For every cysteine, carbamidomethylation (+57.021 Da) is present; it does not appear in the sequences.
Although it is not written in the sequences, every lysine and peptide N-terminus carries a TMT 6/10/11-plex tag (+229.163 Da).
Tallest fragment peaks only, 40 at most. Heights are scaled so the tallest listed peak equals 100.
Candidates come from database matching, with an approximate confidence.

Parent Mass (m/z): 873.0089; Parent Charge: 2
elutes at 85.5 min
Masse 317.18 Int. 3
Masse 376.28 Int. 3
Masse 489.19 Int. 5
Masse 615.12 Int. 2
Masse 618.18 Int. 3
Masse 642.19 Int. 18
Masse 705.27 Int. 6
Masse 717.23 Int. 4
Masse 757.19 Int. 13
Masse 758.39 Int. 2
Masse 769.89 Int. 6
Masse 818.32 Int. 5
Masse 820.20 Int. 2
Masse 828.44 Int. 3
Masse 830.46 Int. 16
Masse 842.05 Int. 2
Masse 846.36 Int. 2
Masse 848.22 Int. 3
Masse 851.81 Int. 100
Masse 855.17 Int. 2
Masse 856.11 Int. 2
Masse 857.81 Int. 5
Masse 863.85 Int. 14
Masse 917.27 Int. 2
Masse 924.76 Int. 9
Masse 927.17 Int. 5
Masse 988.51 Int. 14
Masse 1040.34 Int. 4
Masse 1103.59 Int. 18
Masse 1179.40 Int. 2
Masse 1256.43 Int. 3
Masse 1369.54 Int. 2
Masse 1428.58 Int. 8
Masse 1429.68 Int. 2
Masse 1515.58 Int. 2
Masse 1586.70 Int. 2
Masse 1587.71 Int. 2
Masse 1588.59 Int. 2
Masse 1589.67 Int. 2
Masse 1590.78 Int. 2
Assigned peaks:
- 376.28: y1 +K
- 489.19: y2 +L
- 618.18: y3 +E
- 705.27: y4 +S
- 818.32: y5 +L
- 917.27: y6 +V
- 988.51: y7 +A
- 1103.59: y8 +D
- 1428.58: y11 +PLD
- 317.18: b1 +S
- 642.19: b4 +PLD
- 757.19: b5 +D
- 828.44: b6 +A
- 927.17: b7 +V
- 1040.34: b8 +L
- 1256.43: b10 +SE
- 1369.54: b11 +L
- 863.85: parent-H2O++
- 1429.68: y11 isotope
Possible peptides:
  SPLDDAVLSELK (99%)
Formula: C72[13C]8H135N15[15N]2O25
Calculated monoisotopic mass: 1744.0024 Da
Matched intensity: 44%
Bond coverage: 9 of 11
Observed mass: 1744.003 Da
Stretches of unproven order: P2-D4

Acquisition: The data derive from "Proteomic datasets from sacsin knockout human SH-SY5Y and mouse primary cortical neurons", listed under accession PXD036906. Organism: Mus musculus. Proteins were proteolysed with trypsin. Fragmentation technique: CID. Expect fragment mass errors of up to 0.5 m/z.